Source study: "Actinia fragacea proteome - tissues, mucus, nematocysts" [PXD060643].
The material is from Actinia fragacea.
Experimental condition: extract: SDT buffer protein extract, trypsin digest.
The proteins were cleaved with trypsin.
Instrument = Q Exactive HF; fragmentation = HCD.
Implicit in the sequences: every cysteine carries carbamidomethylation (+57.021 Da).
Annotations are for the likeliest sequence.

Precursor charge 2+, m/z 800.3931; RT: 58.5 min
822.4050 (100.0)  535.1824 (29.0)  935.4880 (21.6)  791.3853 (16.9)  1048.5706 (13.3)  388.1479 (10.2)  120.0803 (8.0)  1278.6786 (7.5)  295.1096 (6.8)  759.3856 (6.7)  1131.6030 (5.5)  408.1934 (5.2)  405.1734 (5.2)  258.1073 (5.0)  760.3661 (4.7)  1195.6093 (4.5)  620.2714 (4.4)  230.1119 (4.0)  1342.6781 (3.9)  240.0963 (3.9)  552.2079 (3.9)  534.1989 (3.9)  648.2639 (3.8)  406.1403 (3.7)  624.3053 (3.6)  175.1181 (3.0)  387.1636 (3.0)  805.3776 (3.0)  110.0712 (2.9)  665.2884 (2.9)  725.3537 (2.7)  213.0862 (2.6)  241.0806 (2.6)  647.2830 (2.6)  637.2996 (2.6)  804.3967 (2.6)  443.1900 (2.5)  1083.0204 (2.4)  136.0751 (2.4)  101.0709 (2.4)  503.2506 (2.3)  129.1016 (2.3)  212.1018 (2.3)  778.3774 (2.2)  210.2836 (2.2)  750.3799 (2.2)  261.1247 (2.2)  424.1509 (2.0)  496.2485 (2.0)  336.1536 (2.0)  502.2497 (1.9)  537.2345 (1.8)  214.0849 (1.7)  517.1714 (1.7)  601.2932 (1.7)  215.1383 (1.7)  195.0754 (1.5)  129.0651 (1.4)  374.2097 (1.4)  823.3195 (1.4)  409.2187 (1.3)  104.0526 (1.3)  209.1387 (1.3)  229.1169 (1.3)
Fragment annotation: 175.1181: y1 +R | 409.2187: y3 +SF | 496.2485: y4 +S | 624.3053: y6 +GA | 725.3537: y7 +T | 822.4050: y8 +P | 935.4880: y9 +L | 1048.5706: y10 +L | 1195.6093: y11 +M(ox) | 1342.6781: y12 +F | 258.1073: b2 +QE | 405.1734: b3 +F | 552.2079: b4 +M(ox) | 665.2884: b5 +L | 778.3774: b6 +L | 804.3967: y8-H2O | 805.3776: y8-NH3 | 1131.6030: y11-CH4SO | 1278.6786: y12-CH4SO | 240.0963: b2-H2O | 241.0806: b2-NH3 | 387.1636: b3-H2O | 388.1479: b3-NH3 | 534.1989: b4-H2O | 535.1824: b4-NH3 | 601.2932: b5-CH4SO | 647.2830: b5-H2O | 648.2639: b5-NH3 | 760.3661: b6-H2O | 101.0709: a1 | 230.1119: a2 | 637.2996: a5 | 750.3799: a6 | 791.3853: prec-H2O^2+ | 129.0651: internal GA | 261.1247: internal M(ox)L | 295.1096: internal FM(ox) | 374.2097: internal M(ox)LL | 406.1403: internal EFM(ox)-H2O | 408.1934: internal FM(ox)L | 424.1509: internal EFM(ox) | 537.2345: internal EFM(ox)L | 104.0526: imm. M | 120.0803: imm. F
Call: QEFM(ox)LLPTGASSFR - 99%
Modified residues: oxidation on M4; Monoisotopic mass: 1598.7763 Da; Share of listed intensity explained: 87%; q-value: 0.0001; From protein: Enolase (LOC116297526, A0A6P8I1G4); Specificity: one end was not made by the enzyme; Residues whose order the peaks leave open: Q1-E2, G9-A10, S12-F13